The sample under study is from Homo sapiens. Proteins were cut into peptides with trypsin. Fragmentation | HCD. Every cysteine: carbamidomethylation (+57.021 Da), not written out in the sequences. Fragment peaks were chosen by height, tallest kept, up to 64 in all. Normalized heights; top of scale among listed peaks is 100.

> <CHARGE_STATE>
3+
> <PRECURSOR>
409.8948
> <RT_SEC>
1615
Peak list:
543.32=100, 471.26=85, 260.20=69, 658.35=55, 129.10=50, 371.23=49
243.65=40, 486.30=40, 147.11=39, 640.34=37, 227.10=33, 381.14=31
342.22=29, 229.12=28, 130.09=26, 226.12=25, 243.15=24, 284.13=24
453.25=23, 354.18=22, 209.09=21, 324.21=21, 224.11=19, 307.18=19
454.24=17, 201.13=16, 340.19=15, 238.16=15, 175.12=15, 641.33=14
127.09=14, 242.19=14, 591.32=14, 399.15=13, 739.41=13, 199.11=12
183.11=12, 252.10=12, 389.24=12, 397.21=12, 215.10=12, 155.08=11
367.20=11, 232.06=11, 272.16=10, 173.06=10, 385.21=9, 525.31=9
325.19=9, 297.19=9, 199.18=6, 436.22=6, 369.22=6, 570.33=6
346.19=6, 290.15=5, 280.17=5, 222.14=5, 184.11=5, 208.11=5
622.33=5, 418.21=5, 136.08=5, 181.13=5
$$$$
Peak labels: 147.11 = y1, 260.20 = y2, 389.24 = y3, 486.30 = y4, 243.65 = y4^2+, 543.32 = y5, 272.16 = y5^2+, 658.35 = y6, 243.15 = b2, 342.22 = b3, 471.26 = b4, 570.33 = b5, 129.10 = y1-H2O, 130.09 = y1-NH3, 242.19 = y2-H2O, 371.23 = y3-H2O, 525.31 = y5-H2O, 640.34 = y6-H2O, 739.41 = y7-H2O, 226.12 = b2-NH3, 324.21 = b3-H2O, 325.19 = b3-NH3, 453.25 = b4-H2O, 454.24 = b4-NH3, 127.09 = internal-GP-CO, 155.08 = internal-GP, 173.06 = internal-DG, 199.11 = internal-PE-CO, 201.13 = internal-VE-CO, 209.09 = internal-PE-H2O, 215.10 = internal-VD, 227.10 = internal-PE, 229.12 = internal-VE, 284.13 = internal-GPE, 340.19 = internal-PEL, 397.21 = internal-GPEL, 399.15 = internal-DGPE
Putative peptide: NKVEVDGPELK (very strong)
Mods: none
From protein: Uncharacterized protein C1orf94 (C1orf94, Q6P1W5)
Residues: 413-423
Protein's organism: Homo sapiens
Neutral mass: 1226.663 Da